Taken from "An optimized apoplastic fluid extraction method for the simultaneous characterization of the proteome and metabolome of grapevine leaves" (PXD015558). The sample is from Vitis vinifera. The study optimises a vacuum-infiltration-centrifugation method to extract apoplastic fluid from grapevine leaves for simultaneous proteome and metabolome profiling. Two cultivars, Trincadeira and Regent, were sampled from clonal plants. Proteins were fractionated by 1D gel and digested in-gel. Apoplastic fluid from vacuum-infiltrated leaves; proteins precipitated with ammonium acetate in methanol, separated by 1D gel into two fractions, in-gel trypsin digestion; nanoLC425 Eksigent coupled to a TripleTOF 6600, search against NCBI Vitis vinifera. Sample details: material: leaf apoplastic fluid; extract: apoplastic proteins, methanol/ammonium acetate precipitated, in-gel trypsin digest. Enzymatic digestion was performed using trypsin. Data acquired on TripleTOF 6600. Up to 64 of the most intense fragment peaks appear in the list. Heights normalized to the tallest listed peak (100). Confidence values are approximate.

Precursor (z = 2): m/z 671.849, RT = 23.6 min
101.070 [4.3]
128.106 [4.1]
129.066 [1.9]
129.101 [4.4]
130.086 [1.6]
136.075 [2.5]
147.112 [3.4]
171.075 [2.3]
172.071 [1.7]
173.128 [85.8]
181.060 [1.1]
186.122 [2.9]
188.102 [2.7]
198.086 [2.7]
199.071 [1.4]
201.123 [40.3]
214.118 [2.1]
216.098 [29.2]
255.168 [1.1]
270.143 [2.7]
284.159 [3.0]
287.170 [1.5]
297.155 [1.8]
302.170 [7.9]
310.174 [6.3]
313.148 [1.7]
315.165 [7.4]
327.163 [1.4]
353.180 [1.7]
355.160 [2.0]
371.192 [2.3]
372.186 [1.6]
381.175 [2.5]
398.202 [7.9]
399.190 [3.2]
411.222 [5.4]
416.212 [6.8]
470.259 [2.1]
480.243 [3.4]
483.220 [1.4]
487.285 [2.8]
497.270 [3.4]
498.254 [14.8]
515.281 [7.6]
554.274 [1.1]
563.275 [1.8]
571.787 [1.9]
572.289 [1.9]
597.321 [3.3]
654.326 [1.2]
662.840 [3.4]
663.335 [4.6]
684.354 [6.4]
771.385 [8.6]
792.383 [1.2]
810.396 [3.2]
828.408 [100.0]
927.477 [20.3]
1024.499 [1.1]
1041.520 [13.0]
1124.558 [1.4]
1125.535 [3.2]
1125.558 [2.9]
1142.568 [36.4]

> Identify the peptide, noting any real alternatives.
TVTNVGSSVSTYK
ID confidence: 0.99

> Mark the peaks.
129.101 is y1-H2O, 130.086 is y1-NH3, 136.075 is immonium Y, 147.112 is y1, 173.128 is a2, 186.122 is internal NV-CO, 188.102 is internal TN-CO, 198.086 is internal TN-H2O, 201.123 is b2, 214.118 is internal NV, 216.098 is internal TN, 284.159 is b3-H2O, 297.155 is internal VTN-H2O, 302.170 is b3, 310.174 is y2, 315.165 is internal VTN, 372.186 is internal TNVG, 398.202 is b4-H2O, 399.190 is b4-NH3, 411.222 is y3, 416.212 is b4, 480.243 is y4-H2O, 487.285 is a5, 497.270 is b5-H2O, 498.254 is y4, 515.281 is b5, 563.275 is y11-NH3++, 571.787 is y11++, 572.289 is y11++ 13C, 597.321 is y5, 662.840 is parent-H2O++, 663.335 is parent-NH3++, 684.354 is y6, 771.385 is y7, 810.396 is y8-H2O, 828.408 is y8, 927.477 is y9, 1024.499 is y10-NH3, 1041.520 is y10, 1124.558 is y11-H2O, 1125.535 is y11-NH3, 1142.568 is y11

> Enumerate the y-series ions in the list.
y1, y2, y3, y4, y5, y6, y7, y8, y9, y10 and y11.